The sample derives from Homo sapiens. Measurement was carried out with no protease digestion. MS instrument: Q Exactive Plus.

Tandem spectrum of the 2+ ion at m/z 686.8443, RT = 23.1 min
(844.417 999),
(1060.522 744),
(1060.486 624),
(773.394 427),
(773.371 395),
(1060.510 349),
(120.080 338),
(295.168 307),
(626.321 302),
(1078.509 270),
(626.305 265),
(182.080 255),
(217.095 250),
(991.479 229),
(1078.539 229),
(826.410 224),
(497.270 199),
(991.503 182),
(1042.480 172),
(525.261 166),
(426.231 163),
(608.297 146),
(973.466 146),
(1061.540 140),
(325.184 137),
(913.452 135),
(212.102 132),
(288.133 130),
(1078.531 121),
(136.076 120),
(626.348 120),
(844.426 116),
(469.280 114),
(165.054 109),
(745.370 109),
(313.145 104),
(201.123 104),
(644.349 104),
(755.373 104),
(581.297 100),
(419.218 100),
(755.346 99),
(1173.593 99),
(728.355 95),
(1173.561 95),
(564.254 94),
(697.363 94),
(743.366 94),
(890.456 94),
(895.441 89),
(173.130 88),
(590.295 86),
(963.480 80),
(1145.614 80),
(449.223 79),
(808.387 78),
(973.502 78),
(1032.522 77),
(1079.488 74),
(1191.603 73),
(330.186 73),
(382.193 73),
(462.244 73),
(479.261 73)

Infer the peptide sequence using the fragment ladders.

With m/z 686.8443 and charge 2+, the precursor has a neutral mass of 1371.674 Da.

y series (read from the C-terminus; start 19.018, water plus a proton):
y1 182.080: +163.062 = Y
y2 295.168: +113.088 = L/I
y3 382.193: +87.025 = S
y? 1060.522: +678.329 = a gap, not read here
Last y ion to MH+: 312.16 = a gap, not read here

The b ladder begins at 1.007 (a proton) and is read from the N-terminus:
b? 313.145: +312.138 = a gap, not read here
b? 426.231: +113.086 = L/I
b? 497.270: +71.039 = A
b? 626.321: +129.051 = E
b? 773.394: +147.073 = F
b? 844.417: +71.023 = A
b? 991.479: +147.062 = F
b? 1078.531: +87.052 = S
b? 1191.603: +113.072 = L/I
From the final b ion to the whole peptide (MH+ minus water): 163.07 = Y

Reading, N- to C-terminus: [312.138]LAEFAFSLY (unresolved stretches are given as masses). Mass does not tell L from I, so L stands for either.

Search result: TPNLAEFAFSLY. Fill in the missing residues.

TPN weighs 312.143, for the gap of 312.138.
Calculated mass 1371.671 Da; observed 1371.674 Da.

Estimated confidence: very strong, 99%
Assigned peaks: y1 at 182.08; y2 at 295.17; y3 at 382.19; y9 at 1060.52; b3 at 313.15; b4 at 426.23; b5 at 497.27; b6 at 626.32; b7 at 773.39; b8 at 844.42; b9 at 991.48; b10 at 1078.53; b11 at 1191.60; b5-H2O at 479.26; b6-H2O at 608.30; b7-H2O at 755.37; b8-H2O at 826.41; b9-H2O at 973.47; b10-H2O at 1060.51; b11-H2O at 1173.59; int(SL) at 201.12; int(PN) at 212.10; int(PNL) at 325.18; int(PNLAE) at 525.26; immonium F at 120.08; immonium Y at 136.08